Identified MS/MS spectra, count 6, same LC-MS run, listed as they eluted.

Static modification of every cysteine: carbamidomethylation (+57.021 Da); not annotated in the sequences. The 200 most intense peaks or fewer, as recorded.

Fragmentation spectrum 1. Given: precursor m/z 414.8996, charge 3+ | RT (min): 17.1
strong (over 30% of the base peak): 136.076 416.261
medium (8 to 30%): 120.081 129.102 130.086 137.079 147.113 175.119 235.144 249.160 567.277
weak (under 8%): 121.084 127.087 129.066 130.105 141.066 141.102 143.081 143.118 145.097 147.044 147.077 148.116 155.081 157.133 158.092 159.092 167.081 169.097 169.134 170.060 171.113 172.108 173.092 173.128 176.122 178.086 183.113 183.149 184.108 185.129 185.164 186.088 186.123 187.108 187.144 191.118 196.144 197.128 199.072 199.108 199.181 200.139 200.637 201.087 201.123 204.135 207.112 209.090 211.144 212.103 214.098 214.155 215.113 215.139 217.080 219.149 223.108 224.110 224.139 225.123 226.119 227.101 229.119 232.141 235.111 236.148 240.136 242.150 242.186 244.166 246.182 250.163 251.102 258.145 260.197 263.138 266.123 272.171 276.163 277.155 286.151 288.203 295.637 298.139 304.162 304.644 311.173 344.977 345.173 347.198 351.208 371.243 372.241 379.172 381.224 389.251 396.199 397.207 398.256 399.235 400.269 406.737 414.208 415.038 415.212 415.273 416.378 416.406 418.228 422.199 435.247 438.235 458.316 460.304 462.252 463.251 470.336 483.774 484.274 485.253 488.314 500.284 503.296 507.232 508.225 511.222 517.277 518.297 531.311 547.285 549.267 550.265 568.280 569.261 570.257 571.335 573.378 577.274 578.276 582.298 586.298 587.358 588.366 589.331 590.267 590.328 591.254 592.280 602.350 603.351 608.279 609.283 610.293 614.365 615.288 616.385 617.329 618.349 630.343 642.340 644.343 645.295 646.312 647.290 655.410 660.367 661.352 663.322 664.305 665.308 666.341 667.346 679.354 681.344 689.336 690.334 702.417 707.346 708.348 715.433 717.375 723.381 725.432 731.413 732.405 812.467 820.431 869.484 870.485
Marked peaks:
y1: 147.113
y2: 260.197
y6: 725.432
y7: 812.467
y7^2+: 406.737
y8: 869.484
y8^2+: 435.247
y9^2+: 483.774
b2: 277.155
y1-H2O: 129.102
y1-NH3: 130.086
y2-H2O: 242.186
y10-H2O^2+: 531.311
a2: 249.160
internal PGSH: 379.172
internal PGSHQ: 507.232
internal PGSHQT: 608.279
immonium Y: 136.076
y1-H2O 13C: 130.105
immonium Y 13C: 137.079
y1 13C: 148.116
a2 13C: 250.163
y9^2+ 13C: 484.274
internal PGSHQT 13C: 609.283
y8 13C: 870.485
Peptide call: YLPGSHQTVIK
Assignment confidence: 99%
Modified residues: none | Matched intensity: 32% | Bond coverage: 6 of 10 | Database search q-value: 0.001 | From protein: CP2J2 protein (A0A8V1A6M7) | Location: 232-242 | Taxon: Gallus gallus | Observed mass: 1241.677 Da | Order not fixed by the main ion series: Y1-L2, H6-V9

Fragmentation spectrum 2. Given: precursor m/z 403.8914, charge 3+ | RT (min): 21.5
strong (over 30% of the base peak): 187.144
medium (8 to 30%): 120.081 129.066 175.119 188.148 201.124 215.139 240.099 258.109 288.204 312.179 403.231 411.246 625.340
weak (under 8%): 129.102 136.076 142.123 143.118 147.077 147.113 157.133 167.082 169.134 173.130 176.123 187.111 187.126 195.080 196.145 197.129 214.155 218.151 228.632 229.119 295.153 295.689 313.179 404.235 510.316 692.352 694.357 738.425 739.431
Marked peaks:
y1: 175.119
y2: 312.179
y3: 411.246
y4: 510.316
y5: 625.340
y6: 738.425
b2: 215.139
y2-NH3: 295.153
b2-H2O: 197.129
a2: 187.144
internal ID-CO: 201.124
internal ID: 229.119
internal EQ-H2O: 240.099
internal EQ: 258.109
y1 13C: 176.123
a2 13C: 188.148
y2 13C: 313.179
y6 13C: 739.431
Peptide call: TLEQIDVVHR
Assignment confidence: 99%
Modified residues: none | Matched intensity: 66% | Bond coverage: 7 of 9 | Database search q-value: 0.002 | From protein: Dipeptidase (DPEP1, A0A8V0XR67) | Location: 210-219 | Taxon: Gallus gallus | Observed mass: 1208.652 Da | Order not fixed by the main ion series: T1-L2, E3-Q4

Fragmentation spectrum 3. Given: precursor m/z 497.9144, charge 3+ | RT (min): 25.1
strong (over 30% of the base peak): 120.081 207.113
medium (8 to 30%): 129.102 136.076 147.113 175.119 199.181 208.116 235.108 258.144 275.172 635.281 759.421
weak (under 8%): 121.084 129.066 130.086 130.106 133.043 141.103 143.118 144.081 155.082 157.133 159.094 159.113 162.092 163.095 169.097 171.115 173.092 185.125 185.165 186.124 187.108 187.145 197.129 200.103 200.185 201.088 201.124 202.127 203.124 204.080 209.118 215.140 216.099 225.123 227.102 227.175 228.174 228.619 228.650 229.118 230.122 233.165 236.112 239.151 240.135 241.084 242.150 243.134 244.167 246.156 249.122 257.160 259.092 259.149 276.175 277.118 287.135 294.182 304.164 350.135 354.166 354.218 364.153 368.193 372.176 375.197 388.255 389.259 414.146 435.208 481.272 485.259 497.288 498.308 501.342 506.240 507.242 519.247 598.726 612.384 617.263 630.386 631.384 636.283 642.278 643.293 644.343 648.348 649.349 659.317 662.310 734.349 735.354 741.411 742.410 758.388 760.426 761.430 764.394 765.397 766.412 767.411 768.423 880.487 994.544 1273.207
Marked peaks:
y1: 175.119
y2: 304.164
y3: 435.208
y4: 506.240
y5: 635.281
y6: 734.349
b2: 228.174
b6: 659.317
b7: 758.388
y2-NH3: 287.135
y5-H2O: 617.263
y4 13C: 507.242
y5 13C: 636.283
y6 13C: 735.354
Peptide call: VKEGMNVVEAMER
Assignment confidence: 90%
Modified residues: none | Matched intensity: 11% | Bond coverage: 8 of 12 | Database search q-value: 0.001 | Observed mass: 1490.721 Da | Order not fixed by the main ion series: V1-K2, E3-N6

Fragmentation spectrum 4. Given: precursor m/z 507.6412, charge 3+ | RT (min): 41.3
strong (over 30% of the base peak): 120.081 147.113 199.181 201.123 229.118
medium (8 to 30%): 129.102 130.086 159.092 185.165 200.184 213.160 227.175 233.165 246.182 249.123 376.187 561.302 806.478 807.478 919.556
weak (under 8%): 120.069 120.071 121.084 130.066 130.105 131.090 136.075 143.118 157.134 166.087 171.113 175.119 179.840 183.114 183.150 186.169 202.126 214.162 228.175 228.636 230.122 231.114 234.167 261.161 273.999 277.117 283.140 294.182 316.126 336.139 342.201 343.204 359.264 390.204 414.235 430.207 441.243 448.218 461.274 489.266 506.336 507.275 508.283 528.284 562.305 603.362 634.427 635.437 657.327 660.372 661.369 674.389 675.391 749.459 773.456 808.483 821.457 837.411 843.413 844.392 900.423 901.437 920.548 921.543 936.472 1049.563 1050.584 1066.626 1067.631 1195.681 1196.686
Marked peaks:
y1: 147.113
y2: 246.182
y3: 359.264
y5: 634.427
y6: 749.459
y7: 806.478
y8: 919.556
y9: 1066.626
y10: 1195.681
b2: 227.175
y1-H2O: 129.102
y1-NH3: 130.086
a2: 199.181
internal LG-CO: 143.118
internal LG: 171.113
internal IV-CO: 185.165
internal VE-CO: 201.123
internal IV: 213.160
internal VE: 229.118
internal FL-CO: 233.165
internal EF-CO: 249.123
internal FL: 261.161
internal EF: 277.117
internal IVE: 342.201
internal VEF: 376.187
internal EFL: 390.204
internal LGDK: 414.235
internal GDKF: 448.218
immonium F: 120.081
immonium F 13C: 121.084
y1-H2O 13C: 130.105
y1-NH3 13C: 131.090
internal IV-CO 13C: 186.169
a2 13C: 200.184
internal VE-CO 13C: 202.126
internal IV 13C: 214.162
internal VE 13C: 230.122
internal FL-CO 13C: 234.167
internal IVE 13C: 343.204
y7 13C: 807.478
y7 13C2: 808.483
y9 13C: 1067.631
y10 13C: 1196.686
Peptide call: IIVEFLGDKFLVK
Assignment confidence: 99%
Modified residues: none | Matched intensity: 79% | Bond coverage: 10 of 12 | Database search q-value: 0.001 | From protein: Galectin (LGALS2, A0A8V0YUQ3) | Location: 148-160 | Taxon: Gallus gallus | Observed mass: 1519.902 Da | Order not fixed by the main ion series: K9-F10

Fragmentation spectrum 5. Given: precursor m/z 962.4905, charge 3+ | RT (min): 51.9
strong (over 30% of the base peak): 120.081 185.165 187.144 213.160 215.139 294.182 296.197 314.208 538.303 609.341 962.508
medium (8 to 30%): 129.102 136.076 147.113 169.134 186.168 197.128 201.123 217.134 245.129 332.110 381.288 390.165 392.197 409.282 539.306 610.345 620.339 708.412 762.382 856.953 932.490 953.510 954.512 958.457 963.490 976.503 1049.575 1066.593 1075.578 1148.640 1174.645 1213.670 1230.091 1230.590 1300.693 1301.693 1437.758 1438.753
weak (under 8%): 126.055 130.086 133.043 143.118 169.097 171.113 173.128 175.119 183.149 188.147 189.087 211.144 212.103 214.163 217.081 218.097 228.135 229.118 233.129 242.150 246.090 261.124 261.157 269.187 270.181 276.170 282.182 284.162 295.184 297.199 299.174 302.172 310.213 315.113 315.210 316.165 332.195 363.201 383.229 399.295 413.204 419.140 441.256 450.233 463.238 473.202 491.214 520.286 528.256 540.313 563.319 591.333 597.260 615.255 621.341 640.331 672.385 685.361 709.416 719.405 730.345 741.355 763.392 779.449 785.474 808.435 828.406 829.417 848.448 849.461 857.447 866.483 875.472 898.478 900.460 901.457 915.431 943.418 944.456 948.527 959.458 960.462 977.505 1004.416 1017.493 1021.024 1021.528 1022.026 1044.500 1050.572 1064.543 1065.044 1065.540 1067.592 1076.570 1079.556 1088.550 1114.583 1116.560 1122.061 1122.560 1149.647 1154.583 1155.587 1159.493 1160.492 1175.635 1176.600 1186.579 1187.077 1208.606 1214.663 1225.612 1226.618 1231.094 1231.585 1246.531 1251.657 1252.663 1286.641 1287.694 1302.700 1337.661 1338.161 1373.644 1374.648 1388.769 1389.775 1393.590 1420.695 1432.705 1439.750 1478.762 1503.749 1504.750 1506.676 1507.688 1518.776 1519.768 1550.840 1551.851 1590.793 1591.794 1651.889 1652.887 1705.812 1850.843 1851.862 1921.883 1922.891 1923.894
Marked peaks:
y1: 147.113
y2: 294.182
y3: 441.256
y4: 538.303
y5: 609.341
y6: 708.412
y7: 779.449
y8: 866.483
y9: 953.510
y10: 1066.593
y11: 1213.670
y12: 1300.693
y13: 1437.758
y14: 1550.840
y15: 1651.889
y18^2+: 1021.024
y19^2+: 1064.543
y20^2+: 1122.061
y21^2+: 1186.579
y22^2+: 1230.091
y23^2+: 1286.641
b2: 213.160
b3: 314.208
y1-H2O: 129.102
y1-NH3: 130.086
y2-H2O: 276.170
y10-NH3: 1049.575
b3-H2O: 296.197
b4-H2O: 409.282
a2: 185.165
internal AV-CO: 143.118
internal AP: 169.097
internal AV: 171.113
internal LS-CO: 173.128
internal LT-CO: 187.144
internal SE-CO: 189.087
internal LT-H2O: 197.128
internal LS: 201.123
internal LT: 215.139
internal SE: 217.081
internal PF-CO: 217.134
internal PY-CO: 233.129
internal AVA: 242.150
internal PF: 245.129
internal PY: 261.124
internal TLS-H2O: 284.162
internal TLS: 302.172
internal APF: 316.165
internal SED: 332.110
internal PYE: 390.165
internal PFF: 392.197
internal SEDS: 419.140
internal APFF: 463.238
internal PYET: 491.214
internal PYETLH: 741.355
immonium F: 120.081
immonium Y: 136.076
a2 13C: 186.168
internal LT-CO 13C: 188.147
b2 13C: 214.163
y2 13C: 295.184
b3-H2O 13C: 297.199
b3 13C: 315.210
y4 13C: 539.306
y4 13C2: 540.313
y5 13C: 610.345
y6 13C: 709.416
y9 13C: 954.512
y18^2+ 13C: 1021.528
y18^2+ 13C2: 1022.026
y10-NH3 13C: 1050.572
y19^2+ 13C: 1065.044
y19^2+ 13C2: 1065.540
y10 13C: 1067.592
y20^2+ 13C: 1122.560
y21^2+ 13C: 1187.077
y11 13C: 1214.663
y22^2+ 13C: 1230.590
y22^2+ 13C2: 1231.094
y22^2+ 13C3: 1231.585
y12 13C: 1301.693
y12 13C2: 1302.700
y13 13C: 1438.753
y13 13C2: 1439.750
y14 13C: 1551.851
y15 13C: 1652.887
Peptide call: VLTLSEDSPYETLHSFISSAVAPFFK
Assignment confidence: 99%
Modified residues: none | Matched intensity: 66% | Bond coverage: 22 of 25 | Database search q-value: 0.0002 | From protein: Dynein heavy chain, cytosolic (DYNC1H1, F1NKL4) | Location: 143-168 | Taxon: Gallus gallus | Observed mass: 2884.450 Da | Order not fixed by the main ion series: V1-L2, P9-E11

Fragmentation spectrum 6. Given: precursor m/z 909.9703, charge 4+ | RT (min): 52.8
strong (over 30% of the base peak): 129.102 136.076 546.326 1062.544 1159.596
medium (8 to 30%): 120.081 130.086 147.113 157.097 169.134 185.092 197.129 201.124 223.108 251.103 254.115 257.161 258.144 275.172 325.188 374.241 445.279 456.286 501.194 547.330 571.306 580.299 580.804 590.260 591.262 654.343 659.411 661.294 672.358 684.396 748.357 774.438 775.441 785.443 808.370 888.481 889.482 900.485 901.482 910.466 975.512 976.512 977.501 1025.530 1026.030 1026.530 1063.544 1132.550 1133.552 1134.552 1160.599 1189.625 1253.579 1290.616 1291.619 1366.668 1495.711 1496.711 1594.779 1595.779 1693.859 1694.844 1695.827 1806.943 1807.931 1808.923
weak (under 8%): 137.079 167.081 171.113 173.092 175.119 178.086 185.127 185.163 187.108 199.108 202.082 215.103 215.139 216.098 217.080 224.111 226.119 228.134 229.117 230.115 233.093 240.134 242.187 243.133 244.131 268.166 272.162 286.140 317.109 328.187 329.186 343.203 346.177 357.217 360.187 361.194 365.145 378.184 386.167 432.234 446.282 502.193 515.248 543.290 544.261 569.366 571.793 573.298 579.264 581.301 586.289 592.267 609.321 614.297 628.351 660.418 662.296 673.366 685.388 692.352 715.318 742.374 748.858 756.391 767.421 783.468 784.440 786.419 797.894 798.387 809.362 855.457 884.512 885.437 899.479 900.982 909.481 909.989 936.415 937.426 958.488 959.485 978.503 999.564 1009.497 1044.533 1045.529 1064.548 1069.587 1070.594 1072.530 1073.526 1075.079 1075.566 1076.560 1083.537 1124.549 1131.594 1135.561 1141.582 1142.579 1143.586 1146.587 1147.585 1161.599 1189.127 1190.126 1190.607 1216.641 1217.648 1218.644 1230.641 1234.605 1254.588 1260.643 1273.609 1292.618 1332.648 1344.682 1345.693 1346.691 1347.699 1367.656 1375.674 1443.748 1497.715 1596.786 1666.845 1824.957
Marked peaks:
y1: 147.113
y2: 275.172
y3: 374.241
y4: 445.279
y5: 546.326
y6: 659.411
y7: 774.438
y8: 888.481
y9: 975.512
y10: 1062.544
y11: 1159.596
y11^2+: 580.299
y12: 1260.643
y13: 1375.674
b2: 251.103
b3: 365.145
b9: 1124.549
b10: 1253.579
b11: 1366.668
b12: 1495.711
b12^2+: 748.357
b13: 1594.779
b13^2+: 797.894
b14: 1693.859
b15: 1806.943
b17^2+: 1025.530
b20^2+: 1189.127
y1-H2O: 129.102
y1-NH3: 130.086
y2-H2O: 257.161
y2-NH3: 258.144
y3-NH3: 357.217
y9-NH3: 958.488
y10-H2O: 1044.533
y10-NH3: 1045.529
y11-H2O: 1141.582
y11-NH3: 1142.579
y11-NH3^2+: 571.793
b2-H2O: 233.093
b21-H2O^2+: 1230.641
a2: 223.108
internal PS-CO: 157.097
internal PS-H2O: 167.081
internal AV: 171.113
internal TA: 173.092
internal PS: 185.092
internal DV-CO: 187.108
internal IT-H2O: 197.129
internal TP: 199.108
internal DI-CO: 201.124
internal SN: 202.082
internal DV: 215.103
internal IT: 215.139
internal DT: 217.080
internal VQ: 228.134
internal DI: 229.117
internal LK: 242.187
internal EL: 243.133
internal KD: 244.131
internal TAV: 272.162
internal TPS: 286.140
internal SND: 317.109
internal EVV: 328.187
internal PSSN: 386.167
internal VLKD: 456.286
internal PSSND: 501.194
immonium F: 120.081
immonium Y: 136.076
immonium Y 13C: 137.079
a2 13C: 224.111
y4 13C: 446.282
internal PSSND 13C: 502.193
y5 13C: 547.330
y11^2+ 13C: 580.804
y11^2+ 13C2: 581.301
y6 13C: 660.418
b12^2+ 13C: 748.858
y7 13C: 775.441
y8 13C: 889.482
y9-NH3 13C: 959.485
y9 13C: 976.512
b17^2+ 13C: 1026.030
b17^2+ 13C2: 1026.530
y10 13C: 1063.544
y10 13C2: 1064.548
y11-NH3 13C: 1143.586
y11 13C: 1160.599
y11 13C2: 1161.599
b20^2+ 13C: 1189.625
b20^2+ 13C2: 1190.126
b10 13C: 1254.588
b12 13C: 1496.711
b12 13C2: 1497.715
b13 13C: 1595.779
b13 13C2: 1596.786
b15 13C: 1807.931
b15 13C2: 1808.923
Peptide call: YSNFDILRDELEVVLKDVLDTPSSNDITAVQK
Assignment confidence: 99%
Modified residues: none | Matched intensity: 63% | Bond coverage: 23 of 31 | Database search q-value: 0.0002 | From protein: Neprilysin (MME, A0A8V0XAX6) | Location: 156-187 | Taxon: Gallus gallus | Observed mass: 3635.852 Da | Order not fixed by the main ion series: Y1-S2, F4-D9, K16-D17, V18-L19

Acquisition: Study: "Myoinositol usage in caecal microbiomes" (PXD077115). The sample under study is from Gallus gallus. Conditions of this sample: material: enrichment culture cell pellet from caecal digesta; treatment: 13C-labelled myo-inositol, 1 mM; dose: 1 mM; time: 8 hour incubation; medium: anaerobic minimal medium, 39 °C. For digestion, trypsin was used. Spectra were acquired by HCD fragmentation; the instrument was Q Exactive HF.